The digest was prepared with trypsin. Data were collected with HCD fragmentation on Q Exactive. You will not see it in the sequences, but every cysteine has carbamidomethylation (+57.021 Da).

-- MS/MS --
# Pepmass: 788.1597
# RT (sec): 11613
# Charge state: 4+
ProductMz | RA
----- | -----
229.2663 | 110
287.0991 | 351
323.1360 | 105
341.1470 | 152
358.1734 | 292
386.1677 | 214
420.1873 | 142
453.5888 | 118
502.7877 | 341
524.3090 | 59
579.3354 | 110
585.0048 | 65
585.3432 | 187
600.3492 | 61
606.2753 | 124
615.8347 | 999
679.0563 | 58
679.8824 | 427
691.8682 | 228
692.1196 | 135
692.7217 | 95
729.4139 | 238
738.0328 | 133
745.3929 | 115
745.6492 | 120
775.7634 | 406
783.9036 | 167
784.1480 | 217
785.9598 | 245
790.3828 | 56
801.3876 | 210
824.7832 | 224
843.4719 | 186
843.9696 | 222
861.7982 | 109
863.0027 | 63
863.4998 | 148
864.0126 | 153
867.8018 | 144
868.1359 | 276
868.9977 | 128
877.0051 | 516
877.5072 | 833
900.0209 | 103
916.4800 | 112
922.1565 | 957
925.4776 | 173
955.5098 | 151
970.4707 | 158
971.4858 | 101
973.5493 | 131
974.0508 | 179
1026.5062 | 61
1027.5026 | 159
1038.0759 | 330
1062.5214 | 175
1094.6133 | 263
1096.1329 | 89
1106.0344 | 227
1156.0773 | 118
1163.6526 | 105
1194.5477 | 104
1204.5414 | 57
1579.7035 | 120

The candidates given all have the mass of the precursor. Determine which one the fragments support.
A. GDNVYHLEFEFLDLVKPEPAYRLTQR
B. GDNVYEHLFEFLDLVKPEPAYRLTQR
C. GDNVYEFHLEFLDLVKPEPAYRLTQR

Answer: C
Matched b and y ions stand at 18 for A, 19 for B and 21 for C.

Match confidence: almost certain, 99%
Explained peaks:
* 615.8347 = y10 2+
* 922.1565 = y22 3+
* 679.8824 = y11 2+
* 775.7634 = y19 3+
* 287.0991 = b3
* 502.7877 = y8 2+
* 1038.0759 = y17 2+
* 358.1734 = a4
* 868.1359 = y21 3+ isotope
* 1094.6133 = y18 2+
* 785.9598 = y13 2+
* 729.4139 = y12 2+
* 824.7832 = y20 3+
* 843.9696 = y14 2+ isotope
* 784.1480 = precursor-NH3 4+ isotope
* 386.1677 = b4
* 843.4719 = y14 2+
* 974.0508 = y16 2+ isotope
* 783.9036 = precursor-NH3 4+
* 867.8018 = y21 3+
* 973.5493 = y16 2+
* 1579.7035 = b13
* 453.5888 = y11 3+
* 900.0209 = y15 2+
* 600.3492 = y15 3+
* 524.3090 = y13 3+
* 1204.5414 = b10